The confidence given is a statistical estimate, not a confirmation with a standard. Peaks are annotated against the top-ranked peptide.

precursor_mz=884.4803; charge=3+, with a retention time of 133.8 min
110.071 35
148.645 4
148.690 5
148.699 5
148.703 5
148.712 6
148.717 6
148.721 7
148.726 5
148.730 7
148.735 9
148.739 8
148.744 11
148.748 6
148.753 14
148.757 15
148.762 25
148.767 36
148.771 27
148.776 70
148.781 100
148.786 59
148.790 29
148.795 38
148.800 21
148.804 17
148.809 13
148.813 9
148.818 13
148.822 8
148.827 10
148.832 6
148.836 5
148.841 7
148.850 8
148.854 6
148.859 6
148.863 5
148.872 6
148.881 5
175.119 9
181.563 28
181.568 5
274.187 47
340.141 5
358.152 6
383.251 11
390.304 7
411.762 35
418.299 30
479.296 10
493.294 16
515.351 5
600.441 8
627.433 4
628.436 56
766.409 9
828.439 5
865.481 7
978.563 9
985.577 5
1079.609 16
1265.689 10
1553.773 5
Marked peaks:
ion	m/z
b(3)	628.436
y(2)	274.187
b(5)²⁺	411.762
imm(H)	110.071
b(1)	418.299
b(6)²⁺	493.294
y(9)	1079.609
b(4)²⁺	383.251
y(10)	1265.689
y(6)	766.409
y(8)	978.563
y(1)	175.119
a(3)	600.441
a(1)	390.304
y(7)	865.481
HGY internal	358.152
b(2)	515.351
b(6)	985.577
b(11)-H2O²⁺	828.439
y(12)	1553.773
Match: [TMTpro]-LPLHGYLC[Carbamidomethyl]QWTLVTYLDVR
Conf.: 0.99
Competing matches: none in contention
Theoretical neutral mass: 2650.4266 Da
Mass error: -2.8 ppm
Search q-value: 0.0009
Organism: Homo sapiens
Measured neutral mass: 2650.419 Da
Residues whose order the peaks leave open: C8-Q9, T14-D17

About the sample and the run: Derived from Homo sapiens. Recorded for this sample: strain: HEK293T; material: cell lysate; extract: DBIA-labelled cysteine peptides, streptavidin enrichment. Proteins were cut into peptides with trypsin. Instrument: Orbitrap Eclipse, HCD.